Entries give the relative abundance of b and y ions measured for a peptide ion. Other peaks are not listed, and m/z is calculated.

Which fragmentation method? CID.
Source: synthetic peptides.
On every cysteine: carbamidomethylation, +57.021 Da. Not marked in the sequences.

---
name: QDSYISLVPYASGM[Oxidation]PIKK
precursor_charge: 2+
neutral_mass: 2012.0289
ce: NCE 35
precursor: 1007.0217
mass_to_charge: [1884.978, 1866.931, 1738.836, 1682.919, 1625.752, 1528.699, 1519.855, 1406.771, 1381.663, 1324.642, 1319.739, 1237.610, 1206.655, 1166.573, 1107.587, 1010.534, 942.992, 933.969, 906.457, 885.479, 847.471, 841.963, 807.388, 776.433, 760.431, 703.889, 694.304, 689.401, 660.373, 632.380, 607.272, 603.831, 554.297, 494.188, 485.345, 388.292, 331.125]
rel: [1, 1, 1, 1, 1, 2, 2, 14, 1, 1, 4, 1, 19, 1, 100, 1, 2, 1, 11, 15, 2, 1, 3, 5, 3, 1, 1, 2, 2, 1, 2, 1, 1, 1, 3, 1, 1]
annotation: ["y17", "b17", "b16", "y15", "b15", "b14", "y14", "y13", "b13", "b12", "y12", "b11", "y11", "b10", "y10", "y9", "y17^2", "b17^2", "b8", "y16^2", "y8", "y15^2", "b7", "y7", "y14^2", "y13^2", "b6", "y6", "y12^2", "y5", "b5", "y11^2", "y10^2", "b4", "y4", "y3", "b3"]

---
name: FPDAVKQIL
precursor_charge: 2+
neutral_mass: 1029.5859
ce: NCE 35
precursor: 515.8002
mass_to_charge: [899.499, 883.525, 786.472, 786.414, 671.445, 658.356, 600.408, 530.261, 501.340, 450.253, 442.266, 431.193, 393.740, 393.711, 373.245, 360.155, 336.226, 300.708, 251.173, 245.186, 245.128]
rel: [24, 6, 45, 45, 6, 5, 6, 5, 11, 100, 42, 5, 10, 10, 4, 6, 1, 1, 1, 12, 12]
annotation: ["b8", "y8", "y7", "b7", "y6", "b6", "y5", "b5", "y4", "b8^2", "y8^2", "b4", "y7^2", "b7^2", "y3", "b3", "y6^2", "y5^2", "y4^2", "y2", "b2"]

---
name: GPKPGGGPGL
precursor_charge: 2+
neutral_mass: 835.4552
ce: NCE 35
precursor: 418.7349
mass_to_charge: [779.441, 705.368, 682.388, 648.346, 554.293, 551.294, 494.272, 457.241, 437.251, 400.219, 390.224, 380.229, 353.188, 343.198, 341.698, 324.677, 286.176, 283.176, 276.150, 219.129, 189.123, 155.081, 132.102]
rel: [1, 13, 13, 1, 100, 29, 8, 1, 2, 6, 5, 2, 20, 6, 3, 8, 24, 48, 1, 1, 1, 10, 2]
annotation: ["y9", "b9", "y8", "b8", "y7", "b7", "b6", "y6", "b5", "y5", "y9^2", "b4", "b9^2", "y4", "y8^2", "b8^2", "y3", "b3", "b7^2", "b5^2", "y2", "b2", "y1"]

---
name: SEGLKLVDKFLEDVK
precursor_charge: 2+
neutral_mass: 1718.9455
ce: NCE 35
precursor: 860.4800
mass_to_charge: [1573.847, 1503.878, 1474.779, 1446.857, 1359.752, 1333.773, 1230.709, 1205.678, 1117.625, 1092.594, 993.525, 970.557, 878.498, 842.462, 787.427, 752.443, 750.403, 737.893, 727.435, 723.932, 680.380, 667.390, 628.366, 615.858, 603.342, 603.335, 559.316, 546.800, 515.282, 497.266, 490.251, 387.187, 364.221, 361.208, 274.103, 246.181]
rel: [8, 1, 59, 1, 21, 19, 14, 72, 10, 62, 49, 14, 77, 100, 32, 68, 26, 51, 36, 8, 9, 21, 32, 7, 15, 15, 4, 1, 7, 3, 8, 11, 1, 9, 12, 6]
annotation: ["b14", "y13", "b13", "y12", "b12", "y11", "b11", "y10", "b10", "y9", "y8", "b9", "y7", "b8", "b14^2", "y13^2", "y6", "b13^2", "b7", "y12^2", "b12^2", "y11^2", "b6", "b11^2", "y10^2", "y5", "b10^2", "y9^2", "b5", "y8^2", "y4", "b4", "b7^2", "y3", "b3", "y2"]

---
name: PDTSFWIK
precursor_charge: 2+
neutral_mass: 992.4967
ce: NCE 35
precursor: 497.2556
mass_to_charge: [896.451, 847.398, 781.424, 734.314, 680.377, 593.345, 548.235, 448.729, 446.276, 401.167, 391.216, 340.692, 314.135, 297.176, 260.197, 213.087, 147.113]
rel: [43, 10, 100, 12, 23, 12, 3, 1, 8, 2, 1, 1, 12, 1, 7, 29, 5]
annotation: ["y7", "b7", "y6", "b6", "y5", "y4", "b5", "y7^2", "y3", "b4", "y6^2", "y5^2", "b3", "y4^2", "y2", "b2", "y1"]

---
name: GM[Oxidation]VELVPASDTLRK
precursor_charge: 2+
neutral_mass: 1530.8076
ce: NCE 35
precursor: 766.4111
mass_to_charge: [1474.793, 1385.709, 1327.758, 1229.608, 1228.690, 1116.524, 1099.647, 1015.477, 986.563, 900.450, 887.495, 813.417, 790.442, 742.380, 719.405, 693.358, 664.383, 645.328, 632.373, 614.848, 550.327, 546.259, 517.346, 493.785, 444.251, 433.175, 416.298, 304.133, 303.214]
rel: [1, 1, 1, 2, 4, 1, 8, 1, 17, 1, 100, 1, 2, 2, 3, 1, 7, 21, 2, 2, 2, 8, 6, 1, 1, 3, 1, 2, 1]
annotation: ["y13", "b13", "y12", "b12", "y11", "b11", "y10", "b10", "y9", "b9", "y8", "b8", "y7", "b7", "y6", "b13^2", "y12^2", "b6", "y5", "y11^2", "y10^2", "b5", "y4", "y9^2", "y8^2", "b4", "y3", "b3", "y2"]

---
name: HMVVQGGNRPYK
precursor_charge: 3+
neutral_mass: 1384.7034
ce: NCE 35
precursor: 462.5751
mass_to_charge: [1117.611, 1018.543, 979.489, 919.474, 823.388, 791.416, 734.394, 709.345, 677.373, 652.324, 624.830, 620.306, 595.302, 563.330, 559.309, 538.775, 509.775, 490.248, 467.243, 412.198, 407.229, 396.212, 368.175, 355.176, 339.190, 310.176, 298.155, 282.169, 269.107, 234.125, 204.118, 147.113]
rel: [1, 1, 1, 4, 1, 27, 5, 1, 4, 1, 100, 45, 4, 3, 95, 4, 15, 13, 16, 1, 9, 10, 21, 1, 1, 2, 5, 1, 37, 1, 1, 4]
annotation: ["y10", "y9", "b9", "y8", "b8", "y7", "y6", "b7", "y5", "b6", "y11^2", "b11^2", "b5", "y4", "y10^2", "b10^2", "y9^2", "b9^2", "b4", "b8^2", "y3", "y7^2", "b3", "b7^2", "y5^2", "y2", "b5^2", "y4^2", "b2", "b4^2", "y3^2", "y1"]

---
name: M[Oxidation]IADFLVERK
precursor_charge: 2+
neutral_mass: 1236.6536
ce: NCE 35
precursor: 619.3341
mass_to_charge: [1091.555, 1090.625, 977.541, 935.454, 906.504, 806.412, 791.477, 707.343, 644.409, 594.259, 546.281, 531.325, 489.274, 447.191, 432.257, 396.242, 332.164, 322.708, 303.214, 261.127]
rel: [8, 3, 64, 13, 37, 8, 100, 7, 26, 8, 9, 29, 16, 48, 22, 4, 20, 1, 25, 19]
annotation: ["b9", "y9", "y8", "b8", "y7", "b7", "y6", "b6", "y5", "b5", "b9^2", "y4", "y8^2", "b4", "y3", "y6^2", "b3", "y5^2", "y2", "b2"]

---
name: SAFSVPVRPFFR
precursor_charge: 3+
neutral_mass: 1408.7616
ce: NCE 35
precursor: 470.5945
mass_to_charge: [918.531, 722.410, 688.366, 661.872, 618.332, 589.298, 566.309, 552.819, 544.798, 509.303, 492.245, 459.769, 422.737, 411.243, 393.177, 361.708, 306.145, 283.658, 235.132, 175.119, 159.076]
rel: [1, 1, 1, 8, 15, 1, 2, 100, 1, 23, 8, 76, 1, 1, 6, 1, 18, 1, 2, 1, 38]
annotation: ["y7", "y5", "b7", "y11^2", "b11^2", "b6", "y4", "y9^2", "b10^2", "y8^2", "b5", "y7^2", "b8^2", "y6^2", "b4", "y5^2", "b3", "y4^2", "y3^2", "y1", "b2"]

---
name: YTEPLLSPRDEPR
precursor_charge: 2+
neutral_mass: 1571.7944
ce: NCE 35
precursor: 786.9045
mass_to_charge: [1409.738, 1398.690, 1308.691, 1301.637, 1179.648, 1172.595, 1082.595, 1057.568, 969.511, 856.427, 804.414, 769.395, 717.382, 705.373, 672.342, 654.849, 651.322, 604.298, 590.328, 541.801, 529.287, 516.241, 491.214, 485.259, 428.717, 401.214, 394.161, 385.201, 272.172, 265.118]
rel: [1, 1, 1, 100, 1, 62, 1, 2, 1, 4, 1, 10, 2, 2, 1, 5, 1, 1, 58, 1, 1, 2, 1, 1, 1, 16, 1, 1, 58, 1]
annotation: ["y12", "b12", "y11", "b11", "y10", "b10", "y9", "b9", "y8", "y7", "b7", "y6", "b6", "y12^2", "y5", "y11^2", "b11^2", "b5", "y10^2", "y9^2", "b9^2", "y4", "b4", "y8^2", "y7^2", "y3", "b3", "y6^2", "y2", "b2"]

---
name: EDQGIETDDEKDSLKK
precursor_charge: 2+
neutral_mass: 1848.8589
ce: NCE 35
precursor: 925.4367
mass_to_charge: [1703.761, 1605.797, 1575.666, 1477.738, 1462.582, 1420.717, 1375.550, 1307.633, 1260.523, 1178.590, 1132.428, 1077.542, 1003.385, 962.515, 888.358, 852.384, 847.488, 803.402, 788.336, 773.331, 739.373, 731.794, 718.446, 710.862, 688.278, 672.284, 654.320, 630.765, 590.351, 543.241, 539.275, 475.324, 430.157, 373.135, 275.208]
rel: [12, 1, 35, 18, 4, 6, 37, 100, 5, 80, 5, 31, 27, 68, 29, 37, 80, 87, 1, 8, 33, 2, 26, 11, 6, 10, 23, 4, 34, 14, 1, 45, 9, 5, 4]
annotation: ["b15", "y14", "b14", "y13", "b13", "y12", "b12", "y11", "b11", "y10", "b10", "y9", "b9", "y8", "b8", "b15^2", "y7", "y14^2", "b14^2", "b7", "y13^2", "b13^2", "y6", "y12^2", "b12^2", "b6", "y11^2", "b11^2", "y5", "b5", "y9^2", "y4", "b4", "b3", "y2"]

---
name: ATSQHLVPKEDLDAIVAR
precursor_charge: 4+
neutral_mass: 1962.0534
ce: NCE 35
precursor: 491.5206
mass_to_charge: [1226.674, 1001.526, 962.542, 872.484, 852.476, 834.447, 809.925, 788.446, 757.457, 753.383, 737.394, 719.917, 717.865, 663.375, 660.351, 644.373, 638.326, 631.346, 613.841, 603.809, 597.664, 596.988, 573.309, 565.314, 546.296, 540.286, 529.346, 525.242, 502.591, 501.267, 480.280, 478.912, 458.309, 436.745, 409.563, 402.875, 388.183, 379.232, 377.212, 369.201, 345.224, 322.690, 321.519, 319.666, 265.176, 263.124, 260.124, 246.156, 229.658, 175.119, 173.116, 173.092]
rel: [1, 1, 1, 1, 1, 1, 16, 1, 1, 100, 9, 1, 27, 2, 4, 2, 1, 2, 20, 1, 45, 2, 12, 1, 1, 23, 6, 52, 16, 1, 4, 11, 13, 1, 2, 1, 1, 1, 1, 11, 67, 1, 1, 1, 4, 1, 1, 11, 6, 2, 4, 4]
annotation: ["y11", "y9", "b9", "y8", "y15^2", "b8", "b15^2", "y14^2", "y7", "b14^2", "b7", "y13^2", "b13^2", "y12^2", "b12^2", "y6", "b6", "y17^3", "y11^2", "b11^2", "y16^3", "b17^3", "b16^3", "y10^2", "b10^2", "b15^3", "y5", "b5", "b14^3", "y9^2", "y13^3", "b13^3", "y4", "y8^2", "y11^3", "b11^3", "b4", "y7^2", "y10^3", "b7^2", "y3", "y6^2", "b9^3", "b6^2", "y5^2", "b5^2", "b3", "y2", "y4^2", "y1", "y3^2", "b2"]

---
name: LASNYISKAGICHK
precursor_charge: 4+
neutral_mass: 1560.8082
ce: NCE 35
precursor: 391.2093
mass_to_charge: [1005.536, 900.472, 877.478, 689.351, 685.345, 662.351, 645.835, 639.829, 614.308, 588.813, 557.286, 549.267, 507.282, 503.272, 483.582, 474.761, 472.575, 459.903, 450.740, 444.202, 439.243, 430.892, 407.224, 386.203, 343.176, 338.524, 300.829, 284.172, 279.147, 272.160, 229.120, 222.605, 205.441, 186.434, 185.128, 148.739, 147.113]
rel: [1, 1, 1, 1, 2, 1, 5, 1, 1, 14, 1, 15, 29, 1, 60, 1, 4, 100, 76, 1, 1, 5, 2, 4, 3, 4, 2, 1, 1, 13, 1, 1, 1, 2, 20, 1, 1]
annotation: ["b10", "y8", "b8", "y12^2", "y6", "b6", "y11^2", "b12^2", "y5", "y10^2", "y4", "b5", "y9^2", "b10^2", "y13^3", "b9^2", "b13^3", "y12^3", "y8^2", "y3", "b8^2", "y11^3", "y7^2", "b4", "y6^2", "y9^3", "y8^3", "y2", "y4^2", "b3", "y6^3", "y3^2", "y5^3", "y4^3", "b2", "y3^3", "y1"]

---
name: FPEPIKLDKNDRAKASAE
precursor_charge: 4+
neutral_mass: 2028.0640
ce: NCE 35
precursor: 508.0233
mass_to_charge: [1204.592, 1089.565, 961.470, 940.514, 892.979, 862.478, 847.427, 828.457, 826.960, 825.487, 779.931, 732.400, 723.389, 712.403, 659.341, 649.343, 628.011, 628.006, 604.332, 602.799, 595.655, 591.830, 584.308, 576.299, 575.321, 552.641, 551.642, 545.286, 534.808, 520.290, 485.265, 482.595, 481.239, 471.224, 470.761, 439.897, 413.247, 402.202, 377.167, 374.171, 366.704, 363.860, 356.874, 321.161, 288.653, 283.147, 245.128, 244.805, 219.098, 148.060]
rel: [1, 1, 1, 1, 1, 1, 1, 8, 1, 1, 1, 1, 2, 2, 6, 2, 100, 100, 2, 5, 29, 1, 5, 2, 1, 39, 1, 5, 1, 1, 1, 2, 2, 63, 1, 6, 1, 1, 1, 2, 2, 1, 1, 1, 1, 1, 3, 3, 1, 1]
annotation: ["y11", "y10", "y9", "b8", "y16^2", "b15^2", "y8", "y15^2", "b14^2", "b7", "y14^2", "y7", "y13^2", "b6", "y12^2", "b11^2", "b17^3", "y17^3", "b16^3", "y11^2", "y16^3", "b10^2", "b5", "y6", "b15^3", "y15^3", "b14^3", "y10^2", "b9^2", "y14^3", "b12^3", "y13^3", "y9^2", "b4", "b8^2", "y12^3", "b7^2", "y11^3", "y4", "b3", "y7^2", "y10^3", "b9^3", "y9^3", "y6^2", "y8^3", "b2", "y7^3", "y2", "y1"]